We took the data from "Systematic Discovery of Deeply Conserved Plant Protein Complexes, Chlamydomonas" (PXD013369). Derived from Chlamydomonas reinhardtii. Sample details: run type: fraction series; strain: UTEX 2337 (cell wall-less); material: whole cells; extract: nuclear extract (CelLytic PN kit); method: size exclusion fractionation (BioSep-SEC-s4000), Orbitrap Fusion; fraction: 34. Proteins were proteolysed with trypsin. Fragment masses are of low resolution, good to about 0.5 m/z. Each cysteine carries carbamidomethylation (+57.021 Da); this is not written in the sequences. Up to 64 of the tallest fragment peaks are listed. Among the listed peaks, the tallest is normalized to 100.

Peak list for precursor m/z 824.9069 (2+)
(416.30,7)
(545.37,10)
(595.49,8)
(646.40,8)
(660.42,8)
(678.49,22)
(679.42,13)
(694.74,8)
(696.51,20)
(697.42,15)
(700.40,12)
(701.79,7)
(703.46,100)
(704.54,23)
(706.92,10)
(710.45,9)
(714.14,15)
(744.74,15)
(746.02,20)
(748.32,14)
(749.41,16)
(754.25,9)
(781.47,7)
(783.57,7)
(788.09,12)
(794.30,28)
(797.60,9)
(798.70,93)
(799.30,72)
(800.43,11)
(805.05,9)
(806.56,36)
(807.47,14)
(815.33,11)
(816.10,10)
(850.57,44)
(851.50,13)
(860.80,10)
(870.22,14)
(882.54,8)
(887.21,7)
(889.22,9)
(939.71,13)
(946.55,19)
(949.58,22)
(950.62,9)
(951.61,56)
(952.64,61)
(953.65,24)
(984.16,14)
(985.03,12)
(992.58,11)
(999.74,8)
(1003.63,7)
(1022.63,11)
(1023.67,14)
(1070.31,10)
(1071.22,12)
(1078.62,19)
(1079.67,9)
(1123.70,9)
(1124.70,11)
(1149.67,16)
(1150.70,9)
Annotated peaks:
416.30  y3
545.37  y4
646.40  y5
703.46  y6
850.57  y7
949.58  y8
1078.62  y9
1149.67  y10
700.40  b7
946.55  b9
1003.63  b10
781.47  b8-H2O
704.54  y6 M+1
851.50  y7 M+1
950.62  y8 M+1
1079.67  y9 M+1
1150.70  y10 M+1
Top candidate: LEEGAAEVFGTELQR
How sure: near certain, 99%
Monoisotopic mass: 1647.8104 Da
Matched intensity: 28%
Bond coverage: 8 of 14
Protein's organism: Chlamydomonas reinhardtii
Precursor neutral mass: 1647.799 Da